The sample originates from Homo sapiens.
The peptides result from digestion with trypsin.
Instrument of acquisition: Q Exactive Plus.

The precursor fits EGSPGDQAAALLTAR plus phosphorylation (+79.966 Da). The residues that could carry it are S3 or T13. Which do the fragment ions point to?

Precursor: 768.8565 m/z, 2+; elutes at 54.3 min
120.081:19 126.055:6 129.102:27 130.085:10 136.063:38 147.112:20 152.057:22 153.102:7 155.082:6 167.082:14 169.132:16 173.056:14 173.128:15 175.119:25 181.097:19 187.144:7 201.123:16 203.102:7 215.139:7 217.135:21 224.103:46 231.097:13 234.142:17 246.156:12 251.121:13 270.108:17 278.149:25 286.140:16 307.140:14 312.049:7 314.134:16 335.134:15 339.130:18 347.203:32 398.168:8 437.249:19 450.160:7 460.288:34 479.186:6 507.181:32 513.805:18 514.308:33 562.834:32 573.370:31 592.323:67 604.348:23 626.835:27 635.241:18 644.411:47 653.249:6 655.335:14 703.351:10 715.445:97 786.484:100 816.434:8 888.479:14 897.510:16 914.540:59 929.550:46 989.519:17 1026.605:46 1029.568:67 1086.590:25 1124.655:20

EGS(ph)PGDQAAALLTAR, with S3 as the site. A modification at S3 accounts for y7 at 715.445, y8 at 786.484 and y10 at 1029.568, whereas one at T13 does not.

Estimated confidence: 0.99
Ion assignments:
m/z 786.484: y8
m/z 715.445: y7
m/z 1029.568: y10
m/z 592.323: y12++
m/z 914.540: y9
m/z 644.411: y6
m/z 460.288: y4
m/z 347.203: y3
m/z 573.370: y5
m/z 626.835: y13-H3PO4++
m/z 1086.590: y11
m/z 175.119: y1
m/z 270.108: int. PGD
m/z 897.510: y9-NH3
m/z 173.056: int. GD
m/z 246.156: y2
m/z 398.168: int. PGDQ
m/z 187.144: int. LT-CO
m/z 215.139: int. LT
m/z 653.249: b7-H3PO4
m/z 155.082: int. PG